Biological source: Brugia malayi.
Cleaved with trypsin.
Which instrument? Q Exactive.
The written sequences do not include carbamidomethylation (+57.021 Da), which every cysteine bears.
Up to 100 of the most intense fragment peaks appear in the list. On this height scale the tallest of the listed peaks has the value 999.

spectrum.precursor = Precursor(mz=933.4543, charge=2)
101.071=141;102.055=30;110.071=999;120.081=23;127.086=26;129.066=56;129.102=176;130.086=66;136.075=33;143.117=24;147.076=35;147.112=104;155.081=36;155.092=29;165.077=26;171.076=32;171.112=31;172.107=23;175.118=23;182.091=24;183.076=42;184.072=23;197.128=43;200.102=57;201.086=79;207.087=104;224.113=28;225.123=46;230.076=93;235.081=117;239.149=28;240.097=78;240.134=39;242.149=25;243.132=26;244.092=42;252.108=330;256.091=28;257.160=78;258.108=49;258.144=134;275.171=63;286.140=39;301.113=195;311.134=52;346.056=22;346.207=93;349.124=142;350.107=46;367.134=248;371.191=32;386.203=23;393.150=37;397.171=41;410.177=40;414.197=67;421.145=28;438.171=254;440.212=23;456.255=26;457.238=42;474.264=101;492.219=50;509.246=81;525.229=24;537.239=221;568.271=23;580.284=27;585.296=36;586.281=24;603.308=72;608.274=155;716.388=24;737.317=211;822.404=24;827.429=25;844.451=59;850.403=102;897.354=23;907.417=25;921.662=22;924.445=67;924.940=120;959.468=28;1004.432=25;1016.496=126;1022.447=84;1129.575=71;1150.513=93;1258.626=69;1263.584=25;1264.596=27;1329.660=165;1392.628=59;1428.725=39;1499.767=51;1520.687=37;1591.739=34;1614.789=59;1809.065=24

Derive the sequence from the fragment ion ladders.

Neutral mass 1864.894 Da (precursor m/z 933.4543, 2+).

Start at 19.018 (water plus a proton) and follow the y series from the C-terminus:
y1 147.112: +128.094 = K
y2 275.171: +128.059 = Q
y3 346.207: +71.036 = A
y4 474.264: +128.057 = Q
y5 603.308: +129.044 = E
y6 716.388: +113.080 = L/I
y7 844.451: +128.063 = Q
y8 959.468: +115.017 = D
y9 1016.496: +57.028 = G
y10 1129.575: +113.079 = L/I
y11 1258.626: +129.051 = E
y12 1329.660: +71.034 = A
y13 1428.725: +99.065 = V
y14 1499.767: +71.042 = A
y15 1614.789: +115.022 = D
The last y ion falls 251.11 short of MH+, which corresponds to possibly H + N

b ions: N-terminus first, starting mass one proton (1.007):
b2 252.108: +251.101 = possibly H + N
b3 367.134: +115.026 = D
b4 438.171: +71.037 = A
b5 537.239: +99.068 = V
b6 608.274: +71.035 = A
b7 737.317: +129.043 = E
b8 850.403: +113.086 = L/I
b9 907.417: +57.014 = G
b10 1022.447: +115.030 = D
b11 1150.513: +128.066 = Q
b12 1263.584: +113.071 = L/I
b13 1392.628: +129.044 = E
b14 1520.687: +128.059 = Q
b15 1591.739: +71.052 = A
MH+ minus water minus the last b ion: 256.15 = possibly K + Q

So far the sequence reads [251.101]DAVAELGDQLEQAQK, with masses in place of the unread parts. Mass does not tell L from I, so L stands for either.

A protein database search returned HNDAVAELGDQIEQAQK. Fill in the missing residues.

251.101: HN, 251.102 by calculation
Whole peptide: calculated 1864.892 Da, measured 1864.894.

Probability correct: 99%
Fragment assignments: [(101.071, "imm. Q"), (102.055, "imm. E"), (110.071, "imm. H"), (129.102, "y1-H2O"), (130.086, "y1-NH3"), (143.117, "internal AV-CO"), (147.112, "y1"), (171.112, "internal AV"), (172.107, "internal QA-CO"), (183.076, "internal AE-H2O"), (200.102, "internal QA"), (201.086, "internal AE"), (224.113, "a2"), (225.123, "internal EL-H2O"), (230.076, "internal ND"), (235.081, "b2-NH3"), (240.097, "internal EQ-H2O"), (242.149, "internal QI"), (243.132, "internal EL"), (244.092, "internal DQ"), (252.108, "b2"), (257.160, "y2-H2O"), (258.108, "internal EQ"), (258.144, "y2-NH3"), (275.171, "y2"), (286.140, "internal DAV"), (301.113, "internal NDA"), (346.207, "y3"), (349.124, "b3-H2O"), (350.107, "b3-NH3"), (367.134, "b3"), (371.191, "internal QIE"), (410.177, "a4"), (414.197, "internal LGDQ"), (421.145, "b4-NH3"), (438.171, "b4"), (456.255, "y4-H2O"), (457.238, "y4-NH3"), (474.264, "y4"), (509.246, "a5"), (537.239, "b5"), (580.284, "a6"), (585.296, "y5-H2O"), (586.281, "y5-NH3"), (603.308, "y5"), (608.274, "b6"), (716.388, "y6"), (737.317, "b7"), (822.404, "a8"), (827.429, "y7-NH3"), (844.451, "y7"), (850.403, "b8"), (907.417, "b9"), (924.445, "parent-H2O 2+"), (924.940, "parent-NH3 2+"), (959.468, "y8"), (1004.432, "b10-H2O"), (1016.496, "y9"), (1022.447, "b10"), (1129.575, "y10"), (1150.513, "b11"), (1258.626, "y11"), (1263.584, "b12"), (1264.596, "b12 13C"), (1329.660, "y12"), (1392.628, "b13"), (1428.725, "y13"), (1499.767, "y14"), (1520.687, "b14"), (1591.739, "b15"), (1614.789, "y15")]